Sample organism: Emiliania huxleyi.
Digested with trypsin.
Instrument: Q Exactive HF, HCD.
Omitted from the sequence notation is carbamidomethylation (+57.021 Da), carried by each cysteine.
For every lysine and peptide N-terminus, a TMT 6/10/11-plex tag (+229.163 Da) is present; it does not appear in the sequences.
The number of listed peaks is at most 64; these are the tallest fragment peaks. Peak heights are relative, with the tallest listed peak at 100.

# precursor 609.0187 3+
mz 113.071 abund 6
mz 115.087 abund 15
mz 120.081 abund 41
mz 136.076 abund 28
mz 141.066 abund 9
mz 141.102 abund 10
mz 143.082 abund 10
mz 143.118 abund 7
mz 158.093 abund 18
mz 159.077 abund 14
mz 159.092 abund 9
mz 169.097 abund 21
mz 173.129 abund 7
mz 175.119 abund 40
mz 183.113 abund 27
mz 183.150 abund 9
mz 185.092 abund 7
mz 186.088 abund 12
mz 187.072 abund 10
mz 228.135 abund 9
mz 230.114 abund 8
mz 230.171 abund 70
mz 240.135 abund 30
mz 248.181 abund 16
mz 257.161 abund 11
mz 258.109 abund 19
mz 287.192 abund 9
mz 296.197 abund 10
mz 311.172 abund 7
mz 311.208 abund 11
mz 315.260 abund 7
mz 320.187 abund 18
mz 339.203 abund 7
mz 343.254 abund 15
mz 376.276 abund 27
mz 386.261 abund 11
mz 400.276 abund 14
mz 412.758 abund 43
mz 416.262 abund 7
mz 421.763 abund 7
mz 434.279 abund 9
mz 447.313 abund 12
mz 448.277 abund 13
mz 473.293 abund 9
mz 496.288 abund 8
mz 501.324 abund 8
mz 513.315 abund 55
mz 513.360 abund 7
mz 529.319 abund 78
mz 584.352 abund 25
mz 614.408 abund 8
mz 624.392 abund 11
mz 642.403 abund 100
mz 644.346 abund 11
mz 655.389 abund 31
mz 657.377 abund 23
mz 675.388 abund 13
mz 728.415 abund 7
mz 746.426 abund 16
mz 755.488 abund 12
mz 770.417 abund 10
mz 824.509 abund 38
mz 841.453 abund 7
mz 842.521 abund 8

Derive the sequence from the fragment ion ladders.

Given a precursor m/z of 609.0187 and a charge of 3+, the neutral mass equals 1824.034 Da.

Take water plus a proton (19.018) as the start and read the y series from the C-terminus:
y1 175.119: +156.101 = R
y(n) 416.262: +241.143 = a gap consistent with L/I + Q
y(n) 513.315: +97.053 = P
y(n) 584.352: +71.037 = A
y(n) 655.389: +71.037 = A
y(n) 770.417: +115.028 = D
y(n) 841.453: +71.036 = A
From the last y ion to the intact peptide (MH+): 983.59 = an unassigned stretch

We read the b series from the N-terminus, starting from a proton (1.007):
b1 343.254: +342.247 = L/I with the terminal +229.16
b2 400.276: +57.022 = G
b3 529.319: +129.043 = E
b4 642.403: +113.084 = L/I
b5 755.488: +113.085 = L/I
b6 842.521: +87.033 = S

Joining the ladders at b 842.521 and y 841.453: 142.07 = a mass that would fit A + A

From these steps alone: LGELLS[142.07]ADAAP[241.143]R. L is written for L/I.

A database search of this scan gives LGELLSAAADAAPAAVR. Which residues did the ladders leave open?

- AA: calculated 142.074, observed 142.07
- AAV: calculated 241.143, observed 241.143
The peptide's calculated mass is 1824.031 Da.

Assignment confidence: very strong
Assigned peaks: 115.087 = internal AA-CO, 141.066 = internal SA-H2O, 141.102 = internal AP-CO, 143.082 = internal AA, 158.093 = y1-NH3, 159.077 = internal SA, 169.097 = internal AP, 175.119 = y1, 187.072 = internal GE, 230.114 = internal SAA, 230.171 = cleaved tag, 240.135 = internal AAP, 257.161 = y5++, 258.109 = internal AAD, 311.172 = internal AAPA, 315.260 = a1, 339.203 = internal PAAV, 343.254 = b1, 400.276 = b2, 416.262 = y4, 496.288 = y5-NH3, 501.324 = a3, 513.315 = y5, 529.319 = b3, 584.352 = y6, 614.408 = a4, 624.392 = b4-H2O, 642.403 = b4, 655.389 = y7, 755.488 = b5, 770.417 = y8, 824.509 = b6-H2O, 841.453 = y9, 842.521 = b6